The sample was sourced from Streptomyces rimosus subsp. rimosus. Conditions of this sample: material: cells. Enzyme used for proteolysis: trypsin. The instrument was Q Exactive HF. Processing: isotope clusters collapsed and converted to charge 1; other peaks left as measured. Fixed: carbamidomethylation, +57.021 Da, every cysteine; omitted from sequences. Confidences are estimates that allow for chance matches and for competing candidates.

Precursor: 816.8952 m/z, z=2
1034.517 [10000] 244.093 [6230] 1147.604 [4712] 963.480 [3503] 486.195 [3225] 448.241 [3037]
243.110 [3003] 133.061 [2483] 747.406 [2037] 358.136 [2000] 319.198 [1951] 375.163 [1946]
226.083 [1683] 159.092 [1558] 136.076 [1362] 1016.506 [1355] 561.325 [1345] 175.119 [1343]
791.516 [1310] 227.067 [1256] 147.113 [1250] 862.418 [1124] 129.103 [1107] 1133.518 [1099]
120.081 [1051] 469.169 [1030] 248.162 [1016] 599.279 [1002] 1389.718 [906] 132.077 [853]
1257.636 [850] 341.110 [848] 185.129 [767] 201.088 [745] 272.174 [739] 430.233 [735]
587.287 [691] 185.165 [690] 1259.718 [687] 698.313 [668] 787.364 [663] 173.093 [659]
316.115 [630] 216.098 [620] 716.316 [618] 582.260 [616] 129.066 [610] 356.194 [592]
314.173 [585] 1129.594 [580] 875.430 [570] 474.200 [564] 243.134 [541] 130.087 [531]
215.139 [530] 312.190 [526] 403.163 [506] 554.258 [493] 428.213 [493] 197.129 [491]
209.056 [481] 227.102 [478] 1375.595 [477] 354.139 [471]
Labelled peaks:
mz,ion
147.113,y1 +K
248.162,y2 +T
319.198,y3 +A
448.241,y4 +E
561.325,y5 +I
747.406,y6 +W
963.480,y8 +TD
1034.517,y9 +A
1147.604,y10 +I
244.093,b2 +DQ
358.136,b3 +N
486.195,b4 +Q
599.279,b5 +I
129.103,y1-H2O
130.087,y1-NH3
430.233,y4-H2O
1016.506,y9-H2O
1129.594,y10-H2O
226.083,b2-H2O
227.067,b2-NH3
341.110,b3-NH3
469.169,b4-NH3
216.098,a2
173.093,internal AT
185.129,internal IA
201.088,internal EA
215.139,internal IE-CO
243.110,internal QN
243.134,internal IE
314.173,internal IEA
356.194,internal NQI
403.163,internal TDW
474.200,internal ATDW
159.092,imm W
Suggested sequence: DQNQIATDWIEATK, high, 99%
Modified residues: none
Formula: C70H109N19O26
Calculated monoisotopic mass: 1631.7791 Da
Mass error: -2.0 ppm
Matched intensity: 71%
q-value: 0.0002
Source protein: Choline oxidase (codA, A0ABY3YZV9)
Residues: 136-149
Organism: Streptomyces rimosus
Observed mass: 1631.776 Da
Order not fixed by the main ion series: D1-Q2, T7-D8